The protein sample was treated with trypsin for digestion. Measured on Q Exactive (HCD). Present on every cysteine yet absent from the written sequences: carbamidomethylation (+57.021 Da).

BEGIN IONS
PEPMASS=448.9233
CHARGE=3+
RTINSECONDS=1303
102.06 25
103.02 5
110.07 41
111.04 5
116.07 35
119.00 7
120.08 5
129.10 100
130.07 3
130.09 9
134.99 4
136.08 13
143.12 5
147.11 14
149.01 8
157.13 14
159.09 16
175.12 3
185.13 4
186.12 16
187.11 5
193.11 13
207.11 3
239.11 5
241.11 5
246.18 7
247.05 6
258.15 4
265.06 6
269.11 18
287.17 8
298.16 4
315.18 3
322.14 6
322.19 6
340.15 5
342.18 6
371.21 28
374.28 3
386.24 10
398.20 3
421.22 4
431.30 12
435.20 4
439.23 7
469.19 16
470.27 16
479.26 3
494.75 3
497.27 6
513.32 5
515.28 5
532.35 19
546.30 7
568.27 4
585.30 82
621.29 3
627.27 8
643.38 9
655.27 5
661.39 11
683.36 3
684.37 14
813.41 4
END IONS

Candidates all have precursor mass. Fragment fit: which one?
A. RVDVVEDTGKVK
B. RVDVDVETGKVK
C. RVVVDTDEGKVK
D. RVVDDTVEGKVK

B; RVDVDVETGKVK.

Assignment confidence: very strong, 99%
Peaks accounted for:
147.11,y1
246.18,y2
374.28,y3
431.30,y4
532.35,y5
661.39,y6
371.21,b3
470.27,b4
585.30,b5
684.37,b6
813.41,b7
129.10,y1-H2O
130.09,y1-NH3
643.38,y6-H2O
322.19,y6-H2O 2+
479.26,y9-NH3 2+
568.27,b5-NH3
398.20,b7-H2O 2+
287.17,TGK internal
386.24,TGKV internal
102.06,immonium E